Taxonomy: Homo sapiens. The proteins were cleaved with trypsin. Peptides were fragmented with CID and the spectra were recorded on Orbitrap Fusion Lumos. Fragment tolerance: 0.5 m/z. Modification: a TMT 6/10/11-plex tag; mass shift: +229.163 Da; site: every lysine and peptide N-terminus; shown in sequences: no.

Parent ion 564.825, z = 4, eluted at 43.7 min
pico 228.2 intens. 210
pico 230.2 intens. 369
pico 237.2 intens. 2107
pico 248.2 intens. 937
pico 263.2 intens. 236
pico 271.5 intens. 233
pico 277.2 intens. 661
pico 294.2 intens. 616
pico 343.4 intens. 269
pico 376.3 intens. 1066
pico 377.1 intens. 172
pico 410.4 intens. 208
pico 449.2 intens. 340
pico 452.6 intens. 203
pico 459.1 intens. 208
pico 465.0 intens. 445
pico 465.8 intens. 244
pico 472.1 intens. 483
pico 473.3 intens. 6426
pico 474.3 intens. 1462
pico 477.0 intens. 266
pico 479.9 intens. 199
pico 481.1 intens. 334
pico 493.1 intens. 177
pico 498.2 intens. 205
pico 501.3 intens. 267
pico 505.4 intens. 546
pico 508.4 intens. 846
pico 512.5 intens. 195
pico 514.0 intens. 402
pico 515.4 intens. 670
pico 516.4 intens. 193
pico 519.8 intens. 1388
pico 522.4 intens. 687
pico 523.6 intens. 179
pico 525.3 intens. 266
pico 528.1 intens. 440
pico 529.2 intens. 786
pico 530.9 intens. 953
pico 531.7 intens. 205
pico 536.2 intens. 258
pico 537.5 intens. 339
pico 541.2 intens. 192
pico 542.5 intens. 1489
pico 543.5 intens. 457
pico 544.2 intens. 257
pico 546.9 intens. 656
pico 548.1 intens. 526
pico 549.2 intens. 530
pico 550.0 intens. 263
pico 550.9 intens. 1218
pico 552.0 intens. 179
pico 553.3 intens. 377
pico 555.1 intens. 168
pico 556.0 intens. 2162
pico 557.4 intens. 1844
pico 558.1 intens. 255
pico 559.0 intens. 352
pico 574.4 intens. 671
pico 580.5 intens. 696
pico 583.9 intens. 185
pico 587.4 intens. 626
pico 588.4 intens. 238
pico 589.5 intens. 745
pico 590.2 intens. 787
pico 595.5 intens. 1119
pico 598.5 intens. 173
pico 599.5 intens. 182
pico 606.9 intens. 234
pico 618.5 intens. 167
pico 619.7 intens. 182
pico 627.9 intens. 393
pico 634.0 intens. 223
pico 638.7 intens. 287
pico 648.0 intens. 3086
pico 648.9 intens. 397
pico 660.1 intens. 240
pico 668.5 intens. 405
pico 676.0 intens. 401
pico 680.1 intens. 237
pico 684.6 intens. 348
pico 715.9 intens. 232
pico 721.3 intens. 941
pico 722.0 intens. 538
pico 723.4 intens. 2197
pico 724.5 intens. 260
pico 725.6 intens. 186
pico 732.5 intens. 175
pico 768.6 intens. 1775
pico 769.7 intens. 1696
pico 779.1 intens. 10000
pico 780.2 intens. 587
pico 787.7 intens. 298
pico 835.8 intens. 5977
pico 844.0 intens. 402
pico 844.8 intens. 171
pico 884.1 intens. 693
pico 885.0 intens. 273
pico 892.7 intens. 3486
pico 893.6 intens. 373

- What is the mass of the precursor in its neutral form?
  2255.271 Da, where the mass equals 4 times (m/z − 1.00728).

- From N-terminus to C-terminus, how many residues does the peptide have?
  The peptide has 12 residues.

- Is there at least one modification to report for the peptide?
  No, none.

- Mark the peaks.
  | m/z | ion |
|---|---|
| 237.2 | y2++ |
| 376.3 | y1 |
| 473.3 | y2 |
| 474.3 | y2 iso1 |
| 530.9 | b4++ |
| 587.4 | y3 |
| 588.4 | y3 iso1 |
| 648.0 | b6++ |
| 721.3 | b7++ |
| 779.1 | b8++ |
| 835.8 | b9++ |
| 892.7 | b10++ |

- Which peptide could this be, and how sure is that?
  FKYYSFFDLNPK
Conf.: 0.99
Alternative assignments: n/a

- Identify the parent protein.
  Fermitin family homolog 1 (FERMT1, Q9BQL6), residues 272 to 283; number of other genes with the same peptide: 1.

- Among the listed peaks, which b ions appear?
  b4, b6, b7, b8, b9 and b10.

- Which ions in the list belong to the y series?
  y1, y2 and y3.

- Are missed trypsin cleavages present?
  It contains 1, located after K2.